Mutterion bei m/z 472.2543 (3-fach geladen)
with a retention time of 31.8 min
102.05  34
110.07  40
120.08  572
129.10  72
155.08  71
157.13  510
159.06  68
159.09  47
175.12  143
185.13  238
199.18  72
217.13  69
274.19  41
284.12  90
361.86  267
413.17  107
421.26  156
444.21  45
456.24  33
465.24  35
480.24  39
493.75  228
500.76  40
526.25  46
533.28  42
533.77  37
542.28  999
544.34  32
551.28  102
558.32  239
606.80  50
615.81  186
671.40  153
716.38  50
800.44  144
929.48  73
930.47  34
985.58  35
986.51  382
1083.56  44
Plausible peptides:
1) AIFPGEELHFVR (confidence 99%)
Precursor mass error: +0.4 ppm; Matched intensity: 87%; Backbone bonds with an ion: 10 of 11; Protein: Lipoate-protein ligase A-like protein (Amuc_1526, B2ULG0); Observed mass: 1413.741 Da; Order taken from the database: A1-I2
Labelled peaks:
  102.05 E immonium
  110.07 H immonium
  120.08 F immonium
  155.08 int. PG
  157.13 a2
  175.12 y1
  185.13 b2
  274.19 y2
  284.12 int. PGE
  361.86 y9^3+
  413.17 int. PGEE
  421.26 y3
  456.24 y7-H2O^2+
  465.24 y7^2+
  493.75 y8^2+
  526.25 int. PGEEL
  533.28 y9-H2O^2+
  533.77 y9-NH3^2+
  542.28 y9^2+
  558.32 y4
  615.81 y10^2+
  671.40 y5
  800.44 y6
  929.48 y7
  986.51 y8
  1083.56 y9

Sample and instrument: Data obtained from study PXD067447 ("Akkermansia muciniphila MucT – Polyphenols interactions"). Source organism: Akkermansia muciniphila ATCC BAA-835. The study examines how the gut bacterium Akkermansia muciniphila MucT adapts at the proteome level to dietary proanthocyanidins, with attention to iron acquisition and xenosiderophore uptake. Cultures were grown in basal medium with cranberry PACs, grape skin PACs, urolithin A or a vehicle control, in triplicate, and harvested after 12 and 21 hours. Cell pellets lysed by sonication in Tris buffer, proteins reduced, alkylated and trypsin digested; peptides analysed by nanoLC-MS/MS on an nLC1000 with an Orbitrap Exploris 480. Sample details: strain: MucT (ATCC BAA-835); material: cells; medium: basal medium; treatment: vehicle control; time: 21 h. The enzyme used for digestion was trypsin. For these measurements the instrument was Orbitrap Exploris 480 and fragmentation was done by HCD.